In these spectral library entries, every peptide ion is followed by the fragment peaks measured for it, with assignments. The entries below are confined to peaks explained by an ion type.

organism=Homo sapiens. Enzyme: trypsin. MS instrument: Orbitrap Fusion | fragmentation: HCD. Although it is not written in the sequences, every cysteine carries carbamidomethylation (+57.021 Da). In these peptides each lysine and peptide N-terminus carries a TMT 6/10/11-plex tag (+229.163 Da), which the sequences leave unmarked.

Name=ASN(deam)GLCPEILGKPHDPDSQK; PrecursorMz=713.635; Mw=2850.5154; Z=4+
peak	Ion m/z	rel. int.	Annotation
1	133.043	454	C(cam) immonium
2	199.108	117	internal-PE-CO
3	227.103	285	internal-PE
4	230.170	266	tag ion
5	235.119	77	internal-PH
6	340.186	97	internal-PEI
7	350.145	93	internal-PHD
8	376.276	122	y1
9	402.226	105	y5++
10	415.287	127	internal-GK
11	503.267	381	b3
12	528.371	132	internal-LGK
13	560.288	450	b4
14	576.796	159	y8++
15	591.367	340	y3
16	645.378	187	a5
17	673.372	969	b5
18	706.394	87	y4
19	727.058	83	y15+++
20	783.936	635	y10++
21	803.447	999	y5
22	833.403	929	b6
23	840.478	580	y11++
24	850.477	250	b12++
25	867.552	177	internal-PEILGK
26	897.021	225	y12++
27	918.474	161	y6
28	961.545	103	y13++
29	1010.068	622	y14++
30	1025.047	82	b15++
31	1059.498	360	b8
32	1152.586	308	y8
33	1172.584	74	b9
$$$$
Probability correct: 0.95

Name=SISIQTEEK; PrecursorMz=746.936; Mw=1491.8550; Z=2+
peak	Ion m/z	rel. int.	Annotation
1	230.170	999	tag ion
2	317.201	363	b1
3	358.265	177	y1-H2O
4	376.275	629	y1
5	430.288	278	b2
6	517.318	311	b3
7	735.414	357	y4
8	737.934	346	p-H2O++
9	738.432	371	p-NH3++
10	758.464	199	b5
11	863.465	358	y5
12	988.555	190	b7
13	1063.579	466	y7
14	1117.596	220	b8
$$$$
Probability correct: 0.99

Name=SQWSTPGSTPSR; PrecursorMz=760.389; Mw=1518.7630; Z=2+
peak	Ion m/z	rel. int.	Annotation
1	175.119	367	y1
2	230.170	692	tag ion
3	289.207	138	a1
4	317.202	473	b1
5	342.177	640	y3-NH3
6	359.203	279	y3
7	417.264	166	a2
8	445.261	649	b2
9	603.345	256	a3
10	631.341	406	b3
11	684.332	189	y7-NH3
12	701.358	854	y7
13	718.372	411	b4
14	751.383	866	p-H2O++
15	751.884	999	p-H2O++ iso1
16	791.425	199	a5
17	801.411	198	b5-H2O
18	802.407	300	y8
19	819.421	913	b5
20	889.438	702	y9
21	973.498	150	b7
22	1060.528	306	b8
23	1075.517	582	y10
24	1143.563	139	b9-H2O
25	1161.574	441	b9
26	1203.575	363	y11
$$$$
Probability correct: 0.99

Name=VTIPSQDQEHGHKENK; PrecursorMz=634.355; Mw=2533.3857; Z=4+
peak	Ion m/z	rel. int.	Annotation
1	110.071	178	H immonium
2	230.170	307	tag ion
3	329.238	142	b1
4	428.178	106	internal-PSQD
5	430.286	244	b2
6	436.591	349	y7+++
7	488.813	208	y4++
8	515.376	81	a3
9	522.292	148	y9+++
10	543.371	903	b3
11	557.343	355	y5++
12	585.854	999	y6++
13	619.363	145	y3
14	629.852	415	p-H2O++++
15	630.100	562	p-NH3++++
16	630.351	603	p-NH3++++ iso1
17	654.383	650	y7++
18	664.682	336	y13+++
19	682.854	135	b10++
20	709.901	86	y8-H2O++
21	711.363	121	b11++
22	718.905	284	y8++
23	727.456	185	b5
24	774.421	130	y9-NH3++
25	782.935	146	y9++
26	840.448	235	y10++
27	947.992	139	y12++
28	970.542	300	b7
29	996.519	302	y13++
30	1227.643	244	b9
$$$$
Probability correct: 0.99

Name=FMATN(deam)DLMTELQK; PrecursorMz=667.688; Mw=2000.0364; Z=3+
peak	Ion m/z	rel. int.	Annotation
1	102.055	46	E immonium
2	104.053	158	M immonium
3	120.081	48	F immonium
4	203.103	57	internal-TE-CO
5	215.085	77	internal-MT-H2O
6	230.170	189	tag ion
7	231.097	115	internal-TE
8	233.095	43	internal-MT
9	309.212	47	y3++
10	332.108	37	internal-TN(deam)D
11	376.275	645	y1
12	377.238	51	b1
13	415.251	56	y5-H2O++
14	487.307	154	y2-NH3
15	504.334	732	y2
16	508.280	89	b2
17	579.316	177	b3
18	617.418	478	y3
19	662.348	48	b4-H2O
20	680.364	174	b4
21	746.461	231	y4
22	795.392	109	b5
23	847.508	287	y5
24	892.411	48	b6-H2O
25	910.418	999	b6
26	978.555	49	y6
27	995.512	45	a7
28	1005.490	37	b7-H2O
29	1023.502	611	b7
30	1154.544	144	b8
31	1237.578	63	b9-H2O
32	1384.636	63	b10
$$$$
Probability correct: 0.99